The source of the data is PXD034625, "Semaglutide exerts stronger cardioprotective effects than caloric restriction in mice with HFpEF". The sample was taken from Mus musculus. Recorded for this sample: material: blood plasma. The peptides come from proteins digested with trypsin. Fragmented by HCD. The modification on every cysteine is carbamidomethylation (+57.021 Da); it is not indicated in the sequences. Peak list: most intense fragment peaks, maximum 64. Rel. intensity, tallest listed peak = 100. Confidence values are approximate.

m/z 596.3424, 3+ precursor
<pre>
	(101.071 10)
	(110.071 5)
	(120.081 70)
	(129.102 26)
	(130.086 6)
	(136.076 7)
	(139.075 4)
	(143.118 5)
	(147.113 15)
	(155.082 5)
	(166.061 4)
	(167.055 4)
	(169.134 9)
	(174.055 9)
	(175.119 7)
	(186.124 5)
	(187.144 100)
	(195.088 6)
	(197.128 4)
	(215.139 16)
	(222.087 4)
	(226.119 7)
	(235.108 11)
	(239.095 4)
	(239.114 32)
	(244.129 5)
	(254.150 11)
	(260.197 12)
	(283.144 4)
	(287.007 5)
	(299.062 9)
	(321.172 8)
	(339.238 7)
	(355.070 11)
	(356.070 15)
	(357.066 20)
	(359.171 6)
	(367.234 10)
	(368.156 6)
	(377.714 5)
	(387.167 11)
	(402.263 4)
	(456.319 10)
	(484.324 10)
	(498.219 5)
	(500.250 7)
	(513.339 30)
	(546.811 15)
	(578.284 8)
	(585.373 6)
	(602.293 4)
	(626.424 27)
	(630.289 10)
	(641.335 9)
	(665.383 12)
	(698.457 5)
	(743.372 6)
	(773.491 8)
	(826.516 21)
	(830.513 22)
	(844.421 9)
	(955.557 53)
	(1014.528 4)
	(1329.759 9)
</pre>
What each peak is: {"147.11": "y(1)", "260.20": "y(2)", "456.32": "y(4)", "513.34": "y(5)", "626.42": "y(6)", "773.49": "y(7)", "830.51": "y(8)", "1329.76": "y(12)", "665.38": "y(12)(2+)", "215.14": "b(2)", "844.42": "b(7)", "1014.53": "b(9)", "129.10": "y(1)-H2O", "130.09": "y(1)-NH3", "197.13": "b(2)-H2O", "187.14": "a(2)", "155.08": "int(GP)", "244.13": "int(DK)", "254.15": "int(GPV)", "367.23": "int(LGPV)", "387.17": "int(PAW(+31.99))", "500.25": "int(PAW(+31.99)L)", "120.08": "Imm-F"}
Candidate peptides: {"TIDKPAW(+31.99)LGFLGPVIK": "highly likely"}
Modified residues: dioxidation on W7
Molecular formula: C86H135N19O22
Calculated mass: 1786.0029 Da
Error: +1.4 ppm
Explained intensity: 53%
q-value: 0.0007
Order not fixed by the main ion series: T1-I2, D3-K4, P5-W7, P13-V14